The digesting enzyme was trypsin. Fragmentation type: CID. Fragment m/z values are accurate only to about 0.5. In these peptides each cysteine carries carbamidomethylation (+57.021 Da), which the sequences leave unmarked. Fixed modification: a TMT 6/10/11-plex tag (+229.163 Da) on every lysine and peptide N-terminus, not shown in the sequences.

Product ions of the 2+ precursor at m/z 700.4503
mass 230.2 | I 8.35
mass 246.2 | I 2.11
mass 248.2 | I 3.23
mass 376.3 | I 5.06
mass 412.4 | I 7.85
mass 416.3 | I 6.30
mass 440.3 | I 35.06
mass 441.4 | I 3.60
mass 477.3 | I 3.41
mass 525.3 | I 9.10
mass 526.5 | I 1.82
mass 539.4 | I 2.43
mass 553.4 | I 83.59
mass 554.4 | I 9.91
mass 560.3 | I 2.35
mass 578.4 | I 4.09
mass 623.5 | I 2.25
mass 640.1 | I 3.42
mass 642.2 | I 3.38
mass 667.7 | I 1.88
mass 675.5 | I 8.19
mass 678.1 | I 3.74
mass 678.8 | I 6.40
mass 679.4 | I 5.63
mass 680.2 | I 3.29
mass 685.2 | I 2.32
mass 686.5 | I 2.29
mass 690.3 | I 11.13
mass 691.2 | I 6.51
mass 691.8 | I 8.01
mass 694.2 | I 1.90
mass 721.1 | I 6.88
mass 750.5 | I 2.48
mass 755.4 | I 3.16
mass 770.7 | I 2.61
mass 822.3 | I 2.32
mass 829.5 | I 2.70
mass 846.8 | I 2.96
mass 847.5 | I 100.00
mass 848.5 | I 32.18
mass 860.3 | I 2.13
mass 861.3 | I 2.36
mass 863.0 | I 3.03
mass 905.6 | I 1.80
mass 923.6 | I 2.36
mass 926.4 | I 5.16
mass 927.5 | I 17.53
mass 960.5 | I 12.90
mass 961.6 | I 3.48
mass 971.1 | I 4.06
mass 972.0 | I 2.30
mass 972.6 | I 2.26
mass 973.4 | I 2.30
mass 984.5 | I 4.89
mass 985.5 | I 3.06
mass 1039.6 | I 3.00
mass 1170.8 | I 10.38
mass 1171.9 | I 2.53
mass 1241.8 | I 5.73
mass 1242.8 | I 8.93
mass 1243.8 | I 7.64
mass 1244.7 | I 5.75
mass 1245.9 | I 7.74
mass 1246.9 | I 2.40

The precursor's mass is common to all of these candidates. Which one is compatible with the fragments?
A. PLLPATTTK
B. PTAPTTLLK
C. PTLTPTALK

A. Series b and y, matched ions: 12 for A, 2 for B and 4 for C.

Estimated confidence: almost certain, 99%
Matched peaks: y1+ (376.3) | y2+ (477.3) | y3+ (578.4) | y4+ (679.4) | y5+ (750.5) | y6+ (847.5) | y7+ (960.5) | b2+ (440.3) | b3+ (553.4) | b7+ (923.6) | y3-H2O+ (560.3) | y6-H2O+ (829.5) | b7-H2O+ (905.6) | a2+ (412.4) | a3+ (525.3) | b2+ M+1 (441.4) | b3+ M+1 (554.4) | y6+ M+1 (848.5) | y7+ M+1 (961.6)